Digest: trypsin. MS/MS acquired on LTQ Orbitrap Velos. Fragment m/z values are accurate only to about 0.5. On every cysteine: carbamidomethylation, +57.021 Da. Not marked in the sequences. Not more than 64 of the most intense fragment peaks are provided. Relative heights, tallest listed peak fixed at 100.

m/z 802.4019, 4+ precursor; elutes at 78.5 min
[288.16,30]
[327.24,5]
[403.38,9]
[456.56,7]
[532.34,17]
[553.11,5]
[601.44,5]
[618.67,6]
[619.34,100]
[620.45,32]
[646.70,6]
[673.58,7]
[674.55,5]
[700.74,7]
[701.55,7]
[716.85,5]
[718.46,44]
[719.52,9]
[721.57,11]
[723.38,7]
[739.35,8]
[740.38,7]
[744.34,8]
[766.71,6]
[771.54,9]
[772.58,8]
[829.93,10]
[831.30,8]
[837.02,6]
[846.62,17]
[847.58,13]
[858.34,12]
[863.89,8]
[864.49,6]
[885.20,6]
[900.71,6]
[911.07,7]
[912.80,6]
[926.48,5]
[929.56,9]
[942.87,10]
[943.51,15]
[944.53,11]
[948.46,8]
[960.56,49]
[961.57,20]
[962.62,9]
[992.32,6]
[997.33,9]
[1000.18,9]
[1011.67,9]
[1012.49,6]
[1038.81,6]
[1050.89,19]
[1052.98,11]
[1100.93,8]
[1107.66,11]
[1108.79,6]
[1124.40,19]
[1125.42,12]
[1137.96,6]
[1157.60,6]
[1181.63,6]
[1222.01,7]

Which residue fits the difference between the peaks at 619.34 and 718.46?
Here the gap is 99.12, a match for valine (V) with its residue mass of 99.07.

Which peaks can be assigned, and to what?
  288.16 y2
  327.24 b3
  403.38 y3
  532.34 y4
  601.44 y5-18
  619.34 y5
  620.45 y5 isotope
  718.46 y6
  719.52 y6 isotope
  771.54 b14^2+ or y20^3+
  846.62 y7
  863.89 b23^3+
  942.87 b17^2+
  960.56 y8
  961.57 y8 isotope
  1000.18 b18^2+
  1011.67 b27^3+
  1050.89 b19^2+
  1107.66 y9
  1108.79 y9 isotope
  1124.40 b20^2+
  1157.60 b10

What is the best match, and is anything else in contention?
NIVEILRGDFAKANNNDNTFNQVSEDLR (0.99)

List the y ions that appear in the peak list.
y2, y3, y4, y5, y6, y7, y8 and y9.